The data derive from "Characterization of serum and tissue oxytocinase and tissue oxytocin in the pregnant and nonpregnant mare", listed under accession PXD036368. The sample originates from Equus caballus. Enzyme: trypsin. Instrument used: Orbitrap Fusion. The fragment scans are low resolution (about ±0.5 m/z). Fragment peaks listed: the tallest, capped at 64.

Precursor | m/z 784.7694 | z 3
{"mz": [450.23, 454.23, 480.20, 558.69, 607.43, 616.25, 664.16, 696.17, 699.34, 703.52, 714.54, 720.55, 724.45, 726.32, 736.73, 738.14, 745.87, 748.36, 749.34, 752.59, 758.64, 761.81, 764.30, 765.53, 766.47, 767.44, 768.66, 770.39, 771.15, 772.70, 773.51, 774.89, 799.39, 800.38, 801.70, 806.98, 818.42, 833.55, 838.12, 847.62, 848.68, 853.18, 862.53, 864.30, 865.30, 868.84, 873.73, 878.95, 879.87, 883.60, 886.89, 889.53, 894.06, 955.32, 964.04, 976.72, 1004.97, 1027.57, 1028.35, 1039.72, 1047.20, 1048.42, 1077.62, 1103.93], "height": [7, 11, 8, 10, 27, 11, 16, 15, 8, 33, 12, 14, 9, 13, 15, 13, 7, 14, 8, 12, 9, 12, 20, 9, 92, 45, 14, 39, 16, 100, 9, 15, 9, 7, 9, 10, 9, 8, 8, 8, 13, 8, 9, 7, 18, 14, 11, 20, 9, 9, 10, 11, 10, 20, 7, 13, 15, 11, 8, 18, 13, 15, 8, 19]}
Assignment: GSLSVNEFKELATQQLPHLLK (secure, 99%)
Modified residues: none | Monoisotopic mass: 2351.2849 Da | Error: +0.6 ppm | Share of listed intensity explained: 21% | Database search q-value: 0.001 | Neutral mass: 2351.286 Da | Order taken from the database: G1-L3, S4-V5, N6-E7, F8-K9, E10-A12, P17-L19
Fragment annotation: y5 at 607.43, y12 2+ at 696.17, y6-NH3 at 703.52, y6 at 720.55, y14 2+ at 833.55, y7 at 848.68, b16 2+ at 873.73, y16 2+ at 955.32, y8 at 976.72, b19 2+ at 1047.20, y18 2+ at 1048.42, y9 at 1077.62, b20 2+ at 1103.93